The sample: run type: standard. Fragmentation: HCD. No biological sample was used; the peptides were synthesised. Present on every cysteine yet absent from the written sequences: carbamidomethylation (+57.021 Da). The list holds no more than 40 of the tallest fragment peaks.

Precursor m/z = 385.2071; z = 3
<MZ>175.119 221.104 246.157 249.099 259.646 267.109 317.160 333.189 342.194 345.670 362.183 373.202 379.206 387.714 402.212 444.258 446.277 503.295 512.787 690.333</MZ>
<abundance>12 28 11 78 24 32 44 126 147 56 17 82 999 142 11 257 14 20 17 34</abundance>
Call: EHLRDGISAR (confident, 99%)
Formula: C47H80N18O16
Bonds covered: 8 of 9
Precursor neutral mass: 1152.599 Da
Residues whose order the peaks leave open: R4-D5
Fragment annotation:
m/z 175.119: y1
m/z 246.157: y2
m/z 249.099: b2-H2O
m/z 259.646: b4-H2O^2+
m/z 267.109: b2
m/z 317.160: b5-H2O^2+
m/z 333.189: y3
m/z 342.194: y9^3+
m/z 345.670: b6-H2O^2+
m/z 362.183: b3-H2O
m/z 379.206: prec-H2O^3+
m/z 387.714: y7^2+
m/z 402.212: b7-H2O^2+
m/z 444.258: y8^2+
m/z 446.277: y4
m/z 503.295: y5
m/z 512.787: y9^2+
m/z 690.333: b6-H2O